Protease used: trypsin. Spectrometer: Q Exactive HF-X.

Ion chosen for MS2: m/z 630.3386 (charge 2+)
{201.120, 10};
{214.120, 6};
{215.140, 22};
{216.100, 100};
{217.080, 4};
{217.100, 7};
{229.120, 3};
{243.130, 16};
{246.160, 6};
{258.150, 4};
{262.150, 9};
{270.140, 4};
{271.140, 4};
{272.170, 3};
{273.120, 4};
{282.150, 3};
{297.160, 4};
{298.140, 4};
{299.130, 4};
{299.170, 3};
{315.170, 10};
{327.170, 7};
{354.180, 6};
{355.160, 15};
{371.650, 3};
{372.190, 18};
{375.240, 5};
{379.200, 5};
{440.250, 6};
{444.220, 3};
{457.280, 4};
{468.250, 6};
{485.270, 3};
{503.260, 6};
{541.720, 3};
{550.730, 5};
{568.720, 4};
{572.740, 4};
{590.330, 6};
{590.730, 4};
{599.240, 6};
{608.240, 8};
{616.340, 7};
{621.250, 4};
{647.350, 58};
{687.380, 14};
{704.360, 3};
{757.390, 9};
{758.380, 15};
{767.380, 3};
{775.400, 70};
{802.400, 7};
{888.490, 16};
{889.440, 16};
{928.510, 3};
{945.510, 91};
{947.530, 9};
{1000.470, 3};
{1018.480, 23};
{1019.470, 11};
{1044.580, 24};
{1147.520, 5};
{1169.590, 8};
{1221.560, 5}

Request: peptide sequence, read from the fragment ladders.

The neutral mass calculated from the precursor m/z 630.3386 and charge 2+ is 1258.663 Da.

Start at 19.018 (water plus a proton) and follow the y series from the C-terminus:
y2 262.150: +243.132 = a gap that may be D + K, or R + S (this step gives no order)
y3 375.240: +113.090 = L/I
y5 590.330: +215.090 = a gap that may be N + T, or Q + S (this step gives no order)
y6 647.350: +57.020 = G
y7 775.400: +128.050 = Q
y8 888.490: +113.090 = L/I
y9 945.510: +57.020 = G
y10 1044.580: +99.070 = V
From the final y ion to the full peptide (MH+): 215.09 = a gap that may be N + T, or Q + S (this step gives no order)

For the b series, read from the N-terminus and start from a proton (1.007):
b2 216.100: +215.093 = a gap that may be N + T, or Q + S (this step gives no order)
b3 315.170: +99.070 = V
b4 372.190: +57.020 = G
b5 485.270: +113.080 = L/I
b? 757.390: +272.120 = an unread stretch

Across the two ladders, b 757.390 to the complement of y 590.330: 87.04 = S
Across the two ladders, b 757.390 to the complement of y 375.240: 128.05 = Q

Putting the steps together: [215.093 Da]VGLQGSQL[243.132 Da]. This is not a full sequence. L stands for leucine or isoleucine, which have the same mass.

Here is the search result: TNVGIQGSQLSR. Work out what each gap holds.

TN weighs 215.091, for the gap of 215.093.
SR weighs 243.133, for the gap of 243.132.
The whole peptide comes to 1258.663 Da, against 1258.663 measured.

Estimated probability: 0.99
Ion assignments: 214.120 int. NV, 216.100 b2+, 262.150 y2+, 271.140 int. NVG, 273.120 int. QGS, 297.160 b3-H2O+, 298.140 b3-NH3+, 299.170 int. GIQ, 315.170 b3+, 354.180 b4-H2O+, 355.160 b4-NH3+, 372.190 b4+, 375.240 y3+, 379.200 y7-H2O++, 457.280 a5+, 468.250 b5-NH3+, 485.270 b5+, 590.330 y5+, 647.350 y6+, 757.390 b8+, 758.380 y7-NH3+, 775.400 y7+, 888.490 y8+, 945.510 y9+, 1044.580 y10+